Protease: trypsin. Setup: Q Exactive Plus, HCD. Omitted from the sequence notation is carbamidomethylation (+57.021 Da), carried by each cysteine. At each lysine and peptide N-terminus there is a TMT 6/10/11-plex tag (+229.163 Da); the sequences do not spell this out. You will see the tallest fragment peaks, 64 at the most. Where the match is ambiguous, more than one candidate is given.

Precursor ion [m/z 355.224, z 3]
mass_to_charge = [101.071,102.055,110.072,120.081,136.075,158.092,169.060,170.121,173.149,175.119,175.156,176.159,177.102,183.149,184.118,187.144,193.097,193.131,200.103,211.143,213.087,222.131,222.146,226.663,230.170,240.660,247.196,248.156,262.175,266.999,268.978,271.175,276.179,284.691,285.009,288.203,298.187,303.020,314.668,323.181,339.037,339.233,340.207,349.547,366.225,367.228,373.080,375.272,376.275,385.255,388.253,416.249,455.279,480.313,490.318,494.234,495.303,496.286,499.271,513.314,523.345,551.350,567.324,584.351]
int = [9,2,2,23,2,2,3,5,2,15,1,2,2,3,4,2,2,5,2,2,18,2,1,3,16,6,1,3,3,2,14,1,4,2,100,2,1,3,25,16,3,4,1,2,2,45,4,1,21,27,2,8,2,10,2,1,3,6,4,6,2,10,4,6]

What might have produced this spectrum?
HIAQPIR, secure

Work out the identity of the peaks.
m/z 101.071: Q immonium
m/z 110.072: H immonium
m/z 158.092: y1-NH3
m/z 175.119: y1
m/z 184.118: b1^2
m/z 193.131: y3^2
m/z 230.170: intact tag
m/z 240.660: b2^2
m/z 271.175: y2-NH3
m/z 276.179: b3^2
m/z 288.203: y2
m/z 339.233: a1
m/z 340.207: b4^2
m/z 349.547: precursor-NH3^3
m/z 367.228: b1
m/z 385.255: y3
m/z 480.313: b2
m/z 495.303: y4-H2O
m/z 496.286: y4-NH3
m/z 513.314: y4
m/z 551.350: b3
m/z 567.324: y5-NH3
m/z 584.351: y5

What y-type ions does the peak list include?
y1, y2, y3, y4 and y5.